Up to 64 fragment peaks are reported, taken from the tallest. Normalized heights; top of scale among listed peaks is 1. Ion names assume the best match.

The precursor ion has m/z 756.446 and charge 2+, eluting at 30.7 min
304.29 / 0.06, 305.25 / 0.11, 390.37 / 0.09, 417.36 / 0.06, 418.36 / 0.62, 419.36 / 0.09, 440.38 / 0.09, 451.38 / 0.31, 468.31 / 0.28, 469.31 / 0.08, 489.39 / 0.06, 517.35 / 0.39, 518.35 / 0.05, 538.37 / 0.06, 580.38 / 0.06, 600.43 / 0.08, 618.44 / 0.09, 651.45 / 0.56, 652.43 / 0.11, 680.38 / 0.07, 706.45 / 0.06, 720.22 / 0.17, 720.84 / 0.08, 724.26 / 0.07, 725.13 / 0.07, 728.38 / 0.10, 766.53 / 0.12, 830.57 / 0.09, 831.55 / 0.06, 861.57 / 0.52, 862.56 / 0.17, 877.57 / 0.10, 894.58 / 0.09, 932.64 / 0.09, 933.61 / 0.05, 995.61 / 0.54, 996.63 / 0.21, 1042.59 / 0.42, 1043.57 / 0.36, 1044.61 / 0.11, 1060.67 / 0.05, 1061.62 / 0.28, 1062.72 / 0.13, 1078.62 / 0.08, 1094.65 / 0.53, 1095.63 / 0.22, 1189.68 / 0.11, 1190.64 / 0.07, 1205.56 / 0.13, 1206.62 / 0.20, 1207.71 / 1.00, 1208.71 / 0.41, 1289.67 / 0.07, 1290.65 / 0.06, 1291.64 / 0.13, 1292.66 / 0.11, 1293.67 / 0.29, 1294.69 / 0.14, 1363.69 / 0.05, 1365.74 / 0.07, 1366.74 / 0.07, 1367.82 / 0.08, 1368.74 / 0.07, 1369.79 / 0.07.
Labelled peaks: 390.37 a1 | 418.36 b1 | 419.36 b1 M+1 | 451.38 y1 | 489.39 a2 | 517.35 b2 | 518.35 b2 M+1 | 580.38 y2 | 600.43 b3-H2O | 618.44 b3 | 651.45 y3 | 652.43 y3 M+1 | 766.53 y4 | 861.57 b5 | 862.56 b5 M+1 | 877.57 y5-NH3 | 894.58 y5 | 932.64 b6 | 933.61 b6 M+1 | 995.61 y6 | 996.63 y6 M+1 | 1061.62 b7 | 1062.72 b7 M+1 | 1094.65 y7 | 1095.63 y7 M+1
Candidate: (+304.21)-LVTQDAEK(+304.21)
Confidence in the match: 99%
Other contenders: nothing close
Molecular formula: C52[13C]14H114N16[15N]2O21 | Monoisotopic mass: 1510.8816 Da | Matched intensity: 50% | Backbone bonds with an ion: 7 of 7 | Protein: Lysine-specific demethylase 5B (Kdm5b, A0A0G2K3N6) | Position in protein: 802-809 | Measured neutral mass: 1510.877 Da

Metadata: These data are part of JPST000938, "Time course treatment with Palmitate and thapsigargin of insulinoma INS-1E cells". organism=Rattus rattus. Sample conditions: material: INS-1E insulinoma cells; strain: INS-1E. Cleavage enzyme: trypsin. Fragmentation: CID; instrument: LTQ Orbitrap Velos. Fragment tolerance: 0.5 m/z.